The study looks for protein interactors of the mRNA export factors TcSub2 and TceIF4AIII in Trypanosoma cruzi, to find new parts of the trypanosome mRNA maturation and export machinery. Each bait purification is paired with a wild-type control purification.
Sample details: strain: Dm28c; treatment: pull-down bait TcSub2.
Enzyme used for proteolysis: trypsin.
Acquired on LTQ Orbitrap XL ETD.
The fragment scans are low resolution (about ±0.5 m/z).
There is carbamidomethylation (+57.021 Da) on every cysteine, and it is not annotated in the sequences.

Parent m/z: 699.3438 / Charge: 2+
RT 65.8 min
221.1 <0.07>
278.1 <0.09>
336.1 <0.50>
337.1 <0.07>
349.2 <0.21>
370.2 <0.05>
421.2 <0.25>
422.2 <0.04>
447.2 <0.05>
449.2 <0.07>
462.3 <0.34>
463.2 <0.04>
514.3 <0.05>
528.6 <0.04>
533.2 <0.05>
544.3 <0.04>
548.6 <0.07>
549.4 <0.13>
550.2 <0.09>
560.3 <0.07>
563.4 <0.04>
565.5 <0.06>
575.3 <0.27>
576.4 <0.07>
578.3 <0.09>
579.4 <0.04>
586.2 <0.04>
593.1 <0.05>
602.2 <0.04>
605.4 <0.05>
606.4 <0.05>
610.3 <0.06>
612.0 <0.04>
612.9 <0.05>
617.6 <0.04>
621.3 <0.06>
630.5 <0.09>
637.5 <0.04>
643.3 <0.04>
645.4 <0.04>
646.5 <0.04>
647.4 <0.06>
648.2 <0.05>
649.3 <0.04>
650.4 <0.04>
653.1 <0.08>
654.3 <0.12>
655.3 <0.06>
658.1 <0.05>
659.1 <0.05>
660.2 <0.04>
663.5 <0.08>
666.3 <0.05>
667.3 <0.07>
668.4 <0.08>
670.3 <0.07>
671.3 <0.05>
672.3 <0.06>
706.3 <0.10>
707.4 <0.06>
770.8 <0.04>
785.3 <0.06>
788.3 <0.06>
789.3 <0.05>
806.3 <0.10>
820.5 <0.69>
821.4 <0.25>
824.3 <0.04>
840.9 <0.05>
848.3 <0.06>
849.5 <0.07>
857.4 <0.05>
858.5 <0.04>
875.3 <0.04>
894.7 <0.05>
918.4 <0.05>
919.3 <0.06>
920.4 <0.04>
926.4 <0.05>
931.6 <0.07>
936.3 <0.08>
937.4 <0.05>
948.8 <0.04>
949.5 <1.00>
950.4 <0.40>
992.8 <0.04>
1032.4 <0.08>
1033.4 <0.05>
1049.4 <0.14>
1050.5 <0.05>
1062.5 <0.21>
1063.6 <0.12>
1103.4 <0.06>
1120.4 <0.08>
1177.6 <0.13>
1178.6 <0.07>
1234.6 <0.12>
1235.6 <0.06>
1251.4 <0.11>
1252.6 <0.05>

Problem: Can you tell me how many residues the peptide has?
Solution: 12 residues in total.

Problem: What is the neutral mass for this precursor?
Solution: Neutral mass = 2 × (m/z − 1.00728) = 1396.673 Da.

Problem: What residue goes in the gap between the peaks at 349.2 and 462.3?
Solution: Observed difference: 113.1. Matching residue: leucine or isoleucine (L/I). Residue mass: 113.1.

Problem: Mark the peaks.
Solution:
m/z 221.1: b2
m/z 278.1: y2
m/z 336.1: b3
m/z 349.2: y3
m/z 421.2: a4
m/z 449.2: b4
m/z 462.3: y4
m/z 463.2: y4 13C
m/z 575.3: y5
m/z 576.4: y5 13C
m/z 578.3: b5
m/z 579.4: b5 13C
m/z 706.3: y6
m/z 806.3: b7-NH3
m/z 820.5: y7
m/z 821.4: y7 13C
m/z 918.4: b8-H2O
m/z 919.3: b8-NH3
m/z 920.4: b8-NH3 13C
m/z 936.3: b8
m/z 937.4: b8 13C
m/z 949.5: y8
m/z 950.4: y8 13C
m/z 1032.4: b9-NH3
m/z 1033.4: b9-NH3 13C
m/z 1049.4: b9
m/z 1050.5: b9 13C
m/z 1062.5: y9
m/z 1063.6: y9 13C
m/z 1103.4: b10-NH3
m/z 1120.4: b10
m/z 1177.6: y10
m/z 1178.6: y10 13C
m/z 1234.6: y11
m/z 1235.6: y11 13C
m/z 1251.4: b11
m/z 1252.6: b11 13C

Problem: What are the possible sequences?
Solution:
  YGDIENMLLAMK | 99%

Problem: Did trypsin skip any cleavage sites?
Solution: It has none.

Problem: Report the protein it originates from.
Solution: Alkylglycerone-phosphate synthase (TCDM_06263, V5BCB2), residues 251 to 262.